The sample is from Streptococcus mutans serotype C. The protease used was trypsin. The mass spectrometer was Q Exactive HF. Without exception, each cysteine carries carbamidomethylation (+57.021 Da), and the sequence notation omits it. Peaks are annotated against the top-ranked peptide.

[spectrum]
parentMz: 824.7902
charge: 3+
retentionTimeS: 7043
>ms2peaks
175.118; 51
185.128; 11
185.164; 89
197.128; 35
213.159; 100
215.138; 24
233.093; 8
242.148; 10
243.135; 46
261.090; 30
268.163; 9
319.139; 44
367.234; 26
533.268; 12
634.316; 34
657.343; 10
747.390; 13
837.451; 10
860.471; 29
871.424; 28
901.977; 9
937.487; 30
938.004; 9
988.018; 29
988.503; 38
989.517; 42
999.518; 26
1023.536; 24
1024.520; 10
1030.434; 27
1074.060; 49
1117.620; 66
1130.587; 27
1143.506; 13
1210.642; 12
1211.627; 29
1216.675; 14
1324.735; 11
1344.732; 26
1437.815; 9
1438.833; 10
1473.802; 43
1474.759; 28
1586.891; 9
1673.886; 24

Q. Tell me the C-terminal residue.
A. Arginine, symbol R.

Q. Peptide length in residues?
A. Peptide length = 23 residues.

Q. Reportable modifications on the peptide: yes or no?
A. Modifications to report: none.

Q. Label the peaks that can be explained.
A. {"175.118": "y1", "533.268": "y5", "634.316": "y6", "747.390": "y7", "860.471": "y8", "989.517": "y9", "1117.620": "y10", "1216.675": "y11", "1344.732": "y12", "1473.802": "y13", "1586.891": "y14", "1673.886": "y15", "837.451": "y15 2+", "901.977": "y16 2+", "937.487": "y17 2+", "988.018": "y18 2+", "1023.536": "y19 2+", "1074.060": "y20 2+", "1130.587": "y21 2+", "213.159": "b2", "185.164": "a2", "197.128": "int IT-H2O", "215.138": "int IT", "243.135": "int IE"}

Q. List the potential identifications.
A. IVITATAESIEQVKELLTSGVDR
Reliability: very high, 99%
Alternatives: none

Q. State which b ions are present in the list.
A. b2.